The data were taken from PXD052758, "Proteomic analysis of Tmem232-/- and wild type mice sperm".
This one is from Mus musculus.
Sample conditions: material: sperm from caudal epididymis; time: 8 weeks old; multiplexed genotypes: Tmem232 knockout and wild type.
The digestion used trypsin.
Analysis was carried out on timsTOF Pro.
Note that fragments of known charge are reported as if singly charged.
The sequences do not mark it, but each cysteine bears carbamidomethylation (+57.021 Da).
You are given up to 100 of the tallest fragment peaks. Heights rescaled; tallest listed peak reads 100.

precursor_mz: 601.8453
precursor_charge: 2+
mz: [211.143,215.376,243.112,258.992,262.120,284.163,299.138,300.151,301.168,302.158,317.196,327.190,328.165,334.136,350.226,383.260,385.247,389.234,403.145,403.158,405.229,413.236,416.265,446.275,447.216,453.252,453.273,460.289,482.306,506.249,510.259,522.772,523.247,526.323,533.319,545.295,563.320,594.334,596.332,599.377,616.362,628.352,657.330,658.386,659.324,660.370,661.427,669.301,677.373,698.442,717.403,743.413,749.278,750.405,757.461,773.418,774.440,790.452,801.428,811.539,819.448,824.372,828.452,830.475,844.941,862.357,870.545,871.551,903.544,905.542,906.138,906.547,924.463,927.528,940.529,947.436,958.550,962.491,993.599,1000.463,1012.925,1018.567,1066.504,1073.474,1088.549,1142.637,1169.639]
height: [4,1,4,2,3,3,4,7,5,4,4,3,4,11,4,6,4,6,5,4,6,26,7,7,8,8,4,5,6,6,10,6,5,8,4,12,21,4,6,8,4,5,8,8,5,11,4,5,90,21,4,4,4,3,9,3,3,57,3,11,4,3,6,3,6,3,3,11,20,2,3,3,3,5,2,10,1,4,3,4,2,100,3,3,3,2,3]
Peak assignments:
  262.120 internal NF
  300.151 b3
  317.196 y3
  385.247 a4
  413.236 b4
  416.265 y4
  526.323 b5
  563.320 y5
  677.373 y6
  773.418 y7-NH3
  790.452 y7
  903.544 y8
  940.529 b9-NH3
  1018.567 y9
Rank 1: AIDLLNFVAAR
Certainty: near certain, 99%
Modified residues: none; Elemental formula: C55H91N15O15; Calculated monoisotopic mass: 1201.6819 Da; Precursor mass error: -4.9 ppm; Bond coverage: 7 of 10; Neutral mass: 1201.676 Da; Peptide ends: one end was not made by the enzyme; Order not fixed by the main ion series: A1-I2, A9-R11